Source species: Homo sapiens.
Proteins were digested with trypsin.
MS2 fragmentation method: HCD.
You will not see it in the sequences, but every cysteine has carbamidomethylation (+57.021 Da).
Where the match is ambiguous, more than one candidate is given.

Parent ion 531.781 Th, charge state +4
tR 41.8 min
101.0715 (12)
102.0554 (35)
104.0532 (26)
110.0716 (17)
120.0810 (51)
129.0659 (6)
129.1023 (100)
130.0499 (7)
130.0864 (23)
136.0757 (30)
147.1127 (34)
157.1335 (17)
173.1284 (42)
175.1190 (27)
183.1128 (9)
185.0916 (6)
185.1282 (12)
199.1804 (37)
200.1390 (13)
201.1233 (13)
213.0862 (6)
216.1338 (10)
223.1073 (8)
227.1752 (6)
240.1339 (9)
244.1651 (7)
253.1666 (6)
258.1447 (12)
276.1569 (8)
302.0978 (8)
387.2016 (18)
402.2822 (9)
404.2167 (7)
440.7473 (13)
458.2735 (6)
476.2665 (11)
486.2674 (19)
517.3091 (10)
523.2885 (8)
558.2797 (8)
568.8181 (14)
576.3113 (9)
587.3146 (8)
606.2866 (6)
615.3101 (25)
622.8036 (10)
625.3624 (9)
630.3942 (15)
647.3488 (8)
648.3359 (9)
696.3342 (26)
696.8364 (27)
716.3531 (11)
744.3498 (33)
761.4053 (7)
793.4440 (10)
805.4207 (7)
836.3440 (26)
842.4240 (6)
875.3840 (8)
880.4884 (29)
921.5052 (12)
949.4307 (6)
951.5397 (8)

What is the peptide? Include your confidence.
LRDTEEMLSKKQEFLEK - 99%

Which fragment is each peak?
ion	m/z
y1-H2O	129.1023
immonium F	120.0810
immonium E	102.0554
y1	147.1127
b6	744.3498
immonium M	104.0532
b5	615.3101
y1-NH3	130.0864
b4	486.2674
y9^2	568.8181
immonium Q	101.0715
y2-H2O	258.1447
y7	921.5052
a6	716.3531
y10^2	625.3624
a5	587.3146
y2	276.1569
a4	458.2735
b2-NH3	253.1666

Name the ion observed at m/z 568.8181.
m/z 568.8181, ion y9^2, the last 9 residues (SKKQEFLEK), charge 2+.

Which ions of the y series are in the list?
y1, y2, y7, y9 and y10.